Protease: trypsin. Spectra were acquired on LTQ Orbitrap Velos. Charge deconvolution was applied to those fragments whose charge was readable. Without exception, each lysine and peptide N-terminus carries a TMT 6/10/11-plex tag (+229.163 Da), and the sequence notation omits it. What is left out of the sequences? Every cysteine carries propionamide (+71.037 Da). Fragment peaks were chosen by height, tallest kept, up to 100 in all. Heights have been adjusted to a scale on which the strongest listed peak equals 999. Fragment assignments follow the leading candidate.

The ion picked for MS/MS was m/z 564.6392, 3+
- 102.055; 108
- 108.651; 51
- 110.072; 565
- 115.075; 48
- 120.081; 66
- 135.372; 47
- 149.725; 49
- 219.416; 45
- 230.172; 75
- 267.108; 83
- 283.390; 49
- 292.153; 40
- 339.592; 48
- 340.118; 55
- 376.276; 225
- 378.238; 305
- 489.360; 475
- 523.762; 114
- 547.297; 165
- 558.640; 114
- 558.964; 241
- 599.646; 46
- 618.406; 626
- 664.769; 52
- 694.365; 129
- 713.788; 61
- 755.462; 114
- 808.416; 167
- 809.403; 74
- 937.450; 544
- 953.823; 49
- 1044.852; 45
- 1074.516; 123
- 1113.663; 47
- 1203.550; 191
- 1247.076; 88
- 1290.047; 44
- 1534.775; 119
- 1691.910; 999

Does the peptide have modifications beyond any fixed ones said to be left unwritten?
The answer is no.

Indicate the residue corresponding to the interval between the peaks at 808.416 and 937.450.
Observed difference: 129.034. Matching residue: glutamate (E). Residue mass: 129.043.

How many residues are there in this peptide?
10 residues.

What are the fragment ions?
y1 +K: 376.276
y2 +L: 489.360
y3 +E: 618.406
y4 +H: 755.462
y4^2: 378.238
b3 +STE: 547.297
b4 +F: 694.365
b5 +N: 808.416
b6 +E: 937.450
b7 +H: 1074.516
b8 +E: 1203.550
parent-H2O^3: 558.640
parent-NH3^3: 558.964
parent: 1691.910
int EH: 267.108
immonium E: 102.055
immonium H: 110.072
immonium F: 120.081
cleaved tag: 230.172

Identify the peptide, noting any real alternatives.
STEFNEHELK
Confidence: 99%

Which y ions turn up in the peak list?
y1, y2, y3 and y4.

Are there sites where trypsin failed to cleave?
No.

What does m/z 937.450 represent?
At m/z 937.450 the ion is b6, which denotes the first 6 residues (STEFNE), charge 1+.

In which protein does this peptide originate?
Visinin-like protein 1 (Vsnl1, P62761), residues 19 to 28.